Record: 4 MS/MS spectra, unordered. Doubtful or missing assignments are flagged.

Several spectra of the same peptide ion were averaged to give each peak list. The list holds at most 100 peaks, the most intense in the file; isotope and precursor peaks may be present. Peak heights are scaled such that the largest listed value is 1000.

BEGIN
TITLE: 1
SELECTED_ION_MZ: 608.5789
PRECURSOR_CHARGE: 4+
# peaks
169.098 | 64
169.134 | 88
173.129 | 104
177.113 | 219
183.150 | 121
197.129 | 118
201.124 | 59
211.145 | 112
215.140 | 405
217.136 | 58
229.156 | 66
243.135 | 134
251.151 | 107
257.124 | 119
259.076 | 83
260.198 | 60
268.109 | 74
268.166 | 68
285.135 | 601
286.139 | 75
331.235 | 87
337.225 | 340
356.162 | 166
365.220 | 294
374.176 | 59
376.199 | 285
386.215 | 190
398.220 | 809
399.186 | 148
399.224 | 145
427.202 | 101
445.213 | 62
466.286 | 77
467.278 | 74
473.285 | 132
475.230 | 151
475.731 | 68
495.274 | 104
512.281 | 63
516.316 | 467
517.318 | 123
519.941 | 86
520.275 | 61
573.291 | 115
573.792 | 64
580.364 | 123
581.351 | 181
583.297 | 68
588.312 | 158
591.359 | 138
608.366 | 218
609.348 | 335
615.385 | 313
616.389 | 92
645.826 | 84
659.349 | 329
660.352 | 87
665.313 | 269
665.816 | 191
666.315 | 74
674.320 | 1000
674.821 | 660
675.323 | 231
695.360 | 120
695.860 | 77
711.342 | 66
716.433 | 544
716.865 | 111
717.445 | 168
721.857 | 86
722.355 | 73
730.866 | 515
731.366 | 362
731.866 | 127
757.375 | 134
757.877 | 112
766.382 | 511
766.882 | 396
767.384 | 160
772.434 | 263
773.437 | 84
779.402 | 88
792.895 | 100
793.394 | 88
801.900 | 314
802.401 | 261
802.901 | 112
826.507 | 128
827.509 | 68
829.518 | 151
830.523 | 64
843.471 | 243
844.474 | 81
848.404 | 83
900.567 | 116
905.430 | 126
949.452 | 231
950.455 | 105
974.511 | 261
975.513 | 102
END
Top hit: APREEQHTPVSDIAALTVGQALK 99%
Order taken from the database: A1-P2, R3-Q6, P9-V10, S11-D12, G19-Q20, L22-K23
Peak assignments: b2 at 169.098; int PV-CO at 169.134; int TV-CO at 173.129; int PV at 197.129; int TV at 201.124; int LT at 215.140; int GQA at 257.124; y2 at 260.198; y3 at 331.235; int PVSD at 399.186; b8++ at 475.230; b8++ M+1 at 475.731; int PVSDI at 512.281; y5 at 516.316; y5 M+1 at 517.318; b10++ at 573.291; b10++ M+1 at 573.792; y6 at 615.385; y6 M+1 at 616.389; b12-H2O++ at 665.313; b12-H2O++ M+1 at 665.816; b12-H2O++ M+2 at 666.315; b12++ at 674.320; b12++ M+1 at 674.821; b12++ M+2 at 675.323; b6 at 711.342; y7 at 716.433; y7 M+1 at 717.445; b13-H2O++ at 721.857; b13-H2O++ M+1 at 722.355; b13++ at 730.866; b13++ M+1 at 731.366; b13++ M+2 at 731.866; b14-H2O++ at 757.375; b14-H2O++ M+1 at 757.877; b14++ at 766.382; b14++ M+1 at 766.882; b14++ M+2 at 767.384; b15-H2O++ at 792.895; b15-H2O++ M+1 at 793.394; b15++ at 801.900; b15++ M+1 at 802.401; b15++ M+2 at 802.901; y8 at 829.518; y8 M+1 at 830.523; b7 at 848.404; b8 at 949.452; b8 M+1 at 950.455

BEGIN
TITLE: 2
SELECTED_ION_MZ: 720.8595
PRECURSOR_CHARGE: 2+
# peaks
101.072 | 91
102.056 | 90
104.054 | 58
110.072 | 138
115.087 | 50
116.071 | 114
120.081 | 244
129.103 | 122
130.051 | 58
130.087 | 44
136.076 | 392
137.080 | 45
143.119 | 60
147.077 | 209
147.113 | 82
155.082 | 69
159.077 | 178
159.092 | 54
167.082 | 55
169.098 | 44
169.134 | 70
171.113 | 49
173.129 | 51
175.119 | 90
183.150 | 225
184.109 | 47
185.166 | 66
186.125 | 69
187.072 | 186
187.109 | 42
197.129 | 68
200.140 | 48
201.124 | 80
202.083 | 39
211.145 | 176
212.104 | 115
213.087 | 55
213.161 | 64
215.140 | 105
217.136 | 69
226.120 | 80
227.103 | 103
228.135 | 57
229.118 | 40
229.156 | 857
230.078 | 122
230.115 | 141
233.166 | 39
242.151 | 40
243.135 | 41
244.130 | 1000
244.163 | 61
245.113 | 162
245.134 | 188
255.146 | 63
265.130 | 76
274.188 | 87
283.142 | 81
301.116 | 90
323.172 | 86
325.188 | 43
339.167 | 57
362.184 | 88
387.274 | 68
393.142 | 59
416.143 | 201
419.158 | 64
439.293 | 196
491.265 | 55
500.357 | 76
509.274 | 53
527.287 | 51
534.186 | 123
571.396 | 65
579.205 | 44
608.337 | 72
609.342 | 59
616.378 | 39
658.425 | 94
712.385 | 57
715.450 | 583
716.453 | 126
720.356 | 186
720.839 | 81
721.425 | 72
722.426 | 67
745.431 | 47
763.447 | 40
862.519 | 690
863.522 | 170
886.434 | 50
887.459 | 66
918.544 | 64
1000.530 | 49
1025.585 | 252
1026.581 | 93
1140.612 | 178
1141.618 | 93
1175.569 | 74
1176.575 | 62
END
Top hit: DANDYFGSALLRV 99%
Order taken from the database: D1-A2, R12-V13
Peak assignments: immonium F at 120.081; immonium Y at 136.076; immonium Y M+1 at 137.080; a2 at 159.077; b2 at 187.072; y2 at 274.188; b3 at 301.116; y3 at 387.274; int NDY at 393.142; b4 at 416.143; y4 at 500.357; y5 at 571.396; b5 at 579.205; y6 at 658.425; y7 at 715.450; y7 M+1 at 716.453; y8 at 862.519; y8 M+1 at 863.522; y9 at 1025.585; y9 M+1 at 1026.581; y10 at 1140.612; y10 M+1 at 1141.618

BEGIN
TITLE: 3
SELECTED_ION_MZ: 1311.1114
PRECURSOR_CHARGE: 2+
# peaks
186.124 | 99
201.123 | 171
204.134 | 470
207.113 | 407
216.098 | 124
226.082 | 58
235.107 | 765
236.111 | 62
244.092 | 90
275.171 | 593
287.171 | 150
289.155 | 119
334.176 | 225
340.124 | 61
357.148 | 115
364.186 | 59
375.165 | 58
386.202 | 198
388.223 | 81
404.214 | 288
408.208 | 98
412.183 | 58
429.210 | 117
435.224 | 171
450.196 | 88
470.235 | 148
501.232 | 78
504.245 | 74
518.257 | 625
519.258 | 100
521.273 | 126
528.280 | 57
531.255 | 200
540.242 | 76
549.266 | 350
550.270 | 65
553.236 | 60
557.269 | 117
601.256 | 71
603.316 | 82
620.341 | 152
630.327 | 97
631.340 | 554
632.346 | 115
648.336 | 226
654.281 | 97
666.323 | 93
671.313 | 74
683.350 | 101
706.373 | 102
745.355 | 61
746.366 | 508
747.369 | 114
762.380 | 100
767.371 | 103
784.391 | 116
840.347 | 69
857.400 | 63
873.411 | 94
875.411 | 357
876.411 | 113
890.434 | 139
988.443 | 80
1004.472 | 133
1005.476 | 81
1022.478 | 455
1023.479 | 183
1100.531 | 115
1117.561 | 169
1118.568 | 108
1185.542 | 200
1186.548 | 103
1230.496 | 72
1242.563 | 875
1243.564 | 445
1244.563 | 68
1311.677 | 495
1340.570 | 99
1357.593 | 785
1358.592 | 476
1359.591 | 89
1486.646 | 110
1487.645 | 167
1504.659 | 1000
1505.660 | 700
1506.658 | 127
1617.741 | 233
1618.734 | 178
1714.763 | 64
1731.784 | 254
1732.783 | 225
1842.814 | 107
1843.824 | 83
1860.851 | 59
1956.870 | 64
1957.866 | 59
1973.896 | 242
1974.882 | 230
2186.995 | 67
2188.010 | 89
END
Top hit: AYVTGGVNQNIFN(deam)GYFEDLNEAGK 99%
Order taken from the database: A1-Y2, G23-K24
Peak assignments: y2-H2O at 186.124; int VT at 201.123; y2 at 204.134; a2 at 207.113; int TGG at 216.098; int NE-H2O at 226.082; b2 at 235.107; b2 M+1 at 236.111; int NE at 244.092; y3 at 275.171; b3 at 334.176; int NQN at 357.148; int YVT at 364.186; y4-H2O at 386.202; y4 at 404.214; b4 at 435.224; int NQNI at 470.235; y5-NH3 at 501.232; y5 at 518.257; y5 M+1 at 519.258; a6 at 521.273; b6-H2O at 531.255; b6 at 549.266; b6 M+1 at 550.270; a7 at 620.341; b7-H2O at 630.327; y6 at 631.340; y6 M+1 at 632.346; b7 at 648.336; b8-NH3 at 745.355; y7 at 746.366; y7 M+1 at 747.369; b8 at 762.380; y8-H2O at 857.400; b9-NH3 at 873.411; y8 at 875.411; y8 M+1 at 876.411; b9 at 890.434; b10 at 1004.472; b10 M+1 at 1005.476; y9 at 1022.478; y9 M+1 at 1023.479; b11-NH3 at 1100.531; b11 at 1117.561; b11 M+1 at 1118.568; y10 at 1185.542; y10 M+1 at 1186.548; y11 at 1242.563; y11 M+1 at 1243.564; y11 M+2 at 1244.563; y12-NH3 at 1340.570; y12 at 1357.593; y12 M+1 at 1358.592; y12 M+2 at 1359.591; y13-H2O at 1486.646; y13-H2O M+1 at 1487.645; y13 at 1504.659; y13 M+1 at 1505.660; y13 M+2 at 1506.658; y14 at 1617.741; y14 M+1 at 1618.734; y15-NH3 at 1714.763; y15 at 1731.784; y15 M+1 at 1732.783; y16-NH3 at 1842.814; y16-NH3 M+1 at 1843.824; y17-NH3 at 1956.870; y17-NH3 M+1 at 1957.866; y17 at 1973.896; y17 M+1 at 1974.882; y20 at 2186.995; y20 M+1 at 2188.010

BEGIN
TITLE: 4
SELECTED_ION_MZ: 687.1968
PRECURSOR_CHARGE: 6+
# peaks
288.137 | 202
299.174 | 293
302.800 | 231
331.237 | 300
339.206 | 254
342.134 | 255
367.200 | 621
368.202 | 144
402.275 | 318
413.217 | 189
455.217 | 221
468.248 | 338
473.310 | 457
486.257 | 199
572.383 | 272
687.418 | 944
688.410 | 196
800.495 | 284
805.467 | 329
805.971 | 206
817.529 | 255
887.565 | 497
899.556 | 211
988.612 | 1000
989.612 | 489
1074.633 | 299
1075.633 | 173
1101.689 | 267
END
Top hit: DINSLTSHLHEKDFLLTWEQTPDELKQVLDVAAALK 60%; or anything else 40%
Peak assignments: y3 at 331.237; int PDE at 342.134; y4 at 402.275; int PDEL at 455.217; y5 at 473.310; int DELK at 486.257; y6 at 572.383; y8 at 800.495; y15++ at 805.467; y15++ M+1 at 805.971; y9 at 899.556

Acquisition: Sample origin: Escherichia coli. Fragment ions were generated by HCD.